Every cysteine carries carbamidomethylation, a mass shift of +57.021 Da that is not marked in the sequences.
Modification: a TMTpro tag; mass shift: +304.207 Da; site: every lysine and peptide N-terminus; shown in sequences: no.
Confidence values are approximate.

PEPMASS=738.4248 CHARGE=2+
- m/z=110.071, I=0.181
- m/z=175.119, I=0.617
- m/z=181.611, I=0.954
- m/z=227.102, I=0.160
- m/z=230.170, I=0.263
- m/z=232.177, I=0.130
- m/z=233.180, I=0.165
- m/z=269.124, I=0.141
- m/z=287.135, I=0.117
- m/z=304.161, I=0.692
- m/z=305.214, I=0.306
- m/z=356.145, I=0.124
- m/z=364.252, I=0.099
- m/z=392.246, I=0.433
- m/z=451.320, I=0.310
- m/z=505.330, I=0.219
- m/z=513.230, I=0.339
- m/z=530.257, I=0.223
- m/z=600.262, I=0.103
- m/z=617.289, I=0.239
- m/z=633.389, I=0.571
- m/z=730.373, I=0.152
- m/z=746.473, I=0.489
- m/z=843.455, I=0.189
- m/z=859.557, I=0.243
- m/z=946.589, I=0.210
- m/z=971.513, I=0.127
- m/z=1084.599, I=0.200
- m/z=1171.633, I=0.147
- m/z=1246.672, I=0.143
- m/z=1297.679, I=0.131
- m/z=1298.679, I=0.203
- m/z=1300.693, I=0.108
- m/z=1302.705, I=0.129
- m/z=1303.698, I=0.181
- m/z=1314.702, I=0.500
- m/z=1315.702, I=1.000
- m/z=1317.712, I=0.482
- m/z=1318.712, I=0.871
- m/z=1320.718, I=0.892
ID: SLQLLSPEER
How sure: 99%
Precursor mass error: +2.3 ppm | Intensity explained: 46% | From protein: Adenylyltransferase and sulfurtransferase MOCS3 (MOCS3, O95396) | Species: Homo sapiens | Observed mass: 1474.835 Da
Assigned peaks: y1 (175.119) | internal PE (227.102) | y2-NH3 (287.135) | y2 (304.161) | cleaved tag (305.214) | internal PEE (356.145) | a1 (364.252) | b1 (392.246) | b2 (505.330) | y4-NH3 (513.230) | y4 (530.257) | y5-NH3 (600.262) | y5 (617.289) | b3 (633.389) | y6 (730.373) | b4 (746.473) | y7 (843.455) | b5 (859.557) | b6 (946.589) | y8 (971.513) | y9 (1084.599)

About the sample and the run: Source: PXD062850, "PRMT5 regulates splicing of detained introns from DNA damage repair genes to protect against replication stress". The biological material was derived from Homo sapiens. Conditions of this sample: material: Merkel cell carcinoma cells. The peptides result from digestion with trypsin. The spectra come from Orbitrap Eclipse, and fragmentation was by HCD.